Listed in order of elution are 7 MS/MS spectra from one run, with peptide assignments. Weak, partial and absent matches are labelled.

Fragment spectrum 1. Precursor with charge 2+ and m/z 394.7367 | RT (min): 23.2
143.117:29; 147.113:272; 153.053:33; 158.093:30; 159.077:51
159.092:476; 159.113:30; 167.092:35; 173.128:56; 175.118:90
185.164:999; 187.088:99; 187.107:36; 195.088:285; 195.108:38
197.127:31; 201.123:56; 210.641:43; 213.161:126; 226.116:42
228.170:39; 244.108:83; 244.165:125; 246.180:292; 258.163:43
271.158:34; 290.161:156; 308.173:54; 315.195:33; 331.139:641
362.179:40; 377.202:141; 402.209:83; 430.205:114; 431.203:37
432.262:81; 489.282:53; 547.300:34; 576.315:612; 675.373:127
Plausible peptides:
1) LVSGWVK (prob. 99%)
Modified residues: none
Calculated monoisotopic mass: 787.4592 Da
Neutral mass: 787.459 Da
Order taken from the database: none
Peaks accounted for:
185.16: a2
331.14: internal-SGW
576.32: y5
159.09: immonium W
246.18: y2
147.11: y1
675.37: y6
213.16: b2
244.11: internal-GW
432.26: y3
489.28: y4
228.17: y2-H2O
187.11: internal-VS
159.11: internal-VS-CO

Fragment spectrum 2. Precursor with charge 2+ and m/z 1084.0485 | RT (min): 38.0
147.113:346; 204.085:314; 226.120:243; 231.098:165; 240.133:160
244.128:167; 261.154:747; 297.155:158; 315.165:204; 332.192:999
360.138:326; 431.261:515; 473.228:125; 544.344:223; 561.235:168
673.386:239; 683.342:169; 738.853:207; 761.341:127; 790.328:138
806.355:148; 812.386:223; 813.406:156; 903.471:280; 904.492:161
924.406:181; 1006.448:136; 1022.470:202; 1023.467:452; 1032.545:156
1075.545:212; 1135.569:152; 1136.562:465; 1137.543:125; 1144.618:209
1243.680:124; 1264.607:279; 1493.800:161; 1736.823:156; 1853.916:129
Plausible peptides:
1) KQGGSQ[Deamidated]SSYVLQTEELVANK (prob. 85%)
2) KQ[Deamidated]GGSQSSYVLQTEELVANK (prob. 10%)
The site of the modification is ambiguous.
Modified residues: deamidation on Q6
Calculated monoisotopic mass: 2166.0804 Da
Neutral mass: 2166.082 Da
Order taken from the database: K1-G3, G4-S7
Peaks accounted for for the first candidate:
332.19: y3
261.15: y2
431.26: y4
1136.56: b11
1023.47: b10
147.11: y1
360.14: internal-TEE
903.47: y8
1264.61: b12
673.39: y6
812.39: b15²⁺
544.34: y5
1075.55: prec-NH3²⁺
1144.62: y10
738.85: b14-H2O²⁺
315.17: y3-NH3
924.41: b9
683.34: b13²⁺
244.13: y2-NH3
231.10: internal-TE
1493.80: y13
240.13: b2-NH3
297.16: b3-NH3
1736.82: b16
1006.45: b10-NH3
1853.92: y17
761.34: b8
1243.68: y11

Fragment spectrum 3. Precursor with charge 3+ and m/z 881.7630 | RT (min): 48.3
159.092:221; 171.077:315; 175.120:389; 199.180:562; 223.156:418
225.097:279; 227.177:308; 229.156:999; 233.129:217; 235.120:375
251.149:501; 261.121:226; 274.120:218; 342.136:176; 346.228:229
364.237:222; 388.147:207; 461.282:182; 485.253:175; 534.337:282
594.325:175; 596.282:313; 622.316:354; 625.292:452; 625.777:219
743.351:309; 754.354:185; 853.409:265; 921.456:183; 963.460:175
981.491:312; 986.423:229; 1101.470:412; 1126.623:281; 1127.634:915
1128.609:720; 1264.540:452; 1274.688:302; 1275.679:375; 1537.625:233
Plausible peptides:
1) HSLFHPEDTGQVFQVSHSFPHPL (prob. 80%)
Neutral mass: 2642.267 Da
Peaks accounted for:
229.16: y2
625.29: b11²⁺
622.32: b5
225.10: b2
853.41: b15-NH3²⁺
921.46: y8
485.25: b4

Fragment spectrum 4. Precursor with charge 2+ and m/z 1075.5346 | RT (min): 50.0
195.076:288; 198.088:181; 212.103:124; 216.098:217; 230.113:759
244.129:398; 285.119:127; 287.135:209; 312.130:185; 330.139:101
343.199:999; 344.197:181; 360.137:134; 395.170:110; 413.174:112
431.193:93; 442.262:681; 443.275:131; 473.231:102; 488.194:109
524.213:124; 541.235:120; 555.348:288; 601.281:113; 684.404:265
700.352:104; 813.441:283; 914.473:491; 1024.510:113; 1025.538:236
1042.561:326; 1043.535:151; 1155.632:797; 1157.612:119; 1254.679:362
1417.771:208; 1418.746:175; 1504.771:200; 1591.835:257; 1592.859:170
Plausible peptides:
1) TQGGSQSSYVLQTEELVVN[Ammonia-loss]K (prob. 75%)
Neutral mass: 2149.055 Da
Peaks accounted for:
343.20: y3
1155.63: y10
230.11: b2
442.26: y4
914.47: y8
244.13: y2
1254.68: y11
1042.56: y9
555.35: y5
813.44: y7
684.40: y6
1591.84: y14
216.10: internal-SQ
287.14: b3
1417.77: y12
1504.77: y13
198.09: internal-SQ-H2O
212.10: b2-H2O
541.24: b6-H2O
413.17: b5-H2O
330.14: internal-QGGS
431.19: b5

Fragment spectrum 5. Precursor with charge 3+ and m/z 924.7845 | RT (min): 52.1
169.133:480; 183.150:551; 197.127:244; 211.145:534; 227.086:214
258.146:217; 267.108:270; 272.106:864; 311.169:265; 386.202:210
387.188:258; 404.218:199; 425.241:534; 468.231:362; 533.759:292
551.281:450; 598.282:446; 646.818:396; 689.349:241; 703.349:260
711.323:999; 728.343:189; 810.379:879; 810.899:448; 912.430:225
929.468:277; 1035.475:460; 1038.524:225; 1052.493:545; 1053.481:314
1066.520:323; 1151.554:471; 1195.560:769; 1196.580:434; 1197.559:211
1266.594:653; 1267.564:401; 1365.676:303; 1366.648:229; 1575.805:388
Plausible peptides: no peptide assigned
Neutral mass: 2771.332 Da

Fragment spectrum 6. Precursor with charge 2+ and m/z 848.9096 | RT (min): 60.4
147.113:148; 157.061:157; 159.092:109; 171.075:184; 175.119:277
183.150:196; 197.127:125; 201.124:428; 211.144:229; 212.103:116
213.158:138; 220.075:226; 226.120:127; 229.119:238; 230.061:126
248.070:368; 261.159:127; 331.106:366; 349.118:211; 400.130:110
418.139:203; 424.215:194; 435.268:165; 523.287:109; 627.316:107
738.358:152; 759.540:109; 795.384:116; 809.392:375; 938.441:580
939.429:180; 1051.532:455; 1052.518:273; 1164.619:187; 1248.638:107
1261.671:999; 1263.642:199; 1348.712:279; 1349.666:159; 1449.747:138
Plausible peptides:
1) C[Carbamidomethyl]STSPLLEAC[Propionamide]EFLR (prob. 75%)
Neutral mass: 1695.805 Da
Peaks accounted for:
1261.67: y10
938.44: y7
1051.53: y8
809.39: y6
248.07: b2
331.11: b3-H2O
1348.71: y11
175.12: y1
211.14: internal-PL
220.08: a2
349.12: b3
418.14: b4-H2O
183.15: internal-PL-CO
1164.62: y9
435.27: y3
738.36: y5
1449.75: y12
261.16: internal-FL
230.06: b2-H2O

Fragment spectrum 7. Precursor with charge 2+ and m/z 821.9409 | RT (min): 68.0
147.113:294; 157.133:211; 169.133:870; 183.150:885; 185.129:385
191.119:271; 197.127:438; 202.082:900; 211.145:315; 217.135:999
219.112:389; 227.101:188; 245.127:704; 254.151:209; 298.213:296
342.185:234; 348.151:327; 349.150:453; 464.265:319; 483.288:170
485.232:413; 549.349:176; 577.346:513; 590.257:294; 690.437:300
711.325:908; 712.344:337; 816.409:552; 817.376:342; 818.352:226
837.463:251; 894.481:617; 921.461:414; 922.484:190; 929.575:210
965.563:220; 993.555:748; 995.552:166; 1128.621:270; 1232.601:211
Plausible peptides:
1) AILLGMLDPAEKDEK (prob. 60%)
Neutral mass: 1641.867 Da
Peaks accounted for:
816.41: y7
185.13: b2
298.21: b3
147.11: y1
157.13: a2
1232.60: y11
995.55: b10

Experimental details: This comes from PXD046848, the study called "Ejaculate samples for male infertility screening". organism=Homo sapiens. The study compares the proteome of whole ejaculate with the proteomes of seminal plasma and spermatozoa separated from the same ejaculate. The aim is to judge whether ejaculate can serve as a simple specimen for protein markers of male fertility. Semen came from three healthy normozoospermic fertile donors; each fraction was measured by label-free shotgun proteomics with technical replicate injections. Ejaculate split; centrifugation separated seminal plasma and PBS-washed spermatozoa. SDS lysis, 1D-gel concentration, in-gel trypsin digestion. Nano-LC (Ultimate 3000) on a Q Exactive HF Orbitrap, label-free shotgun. Recorded for this sample: material: whole ejaculate; clinical group: healthy normozoospermic fertile. The peptides come from proteins digested with trypsin. Instrument for these spectra: Q Exactive HF.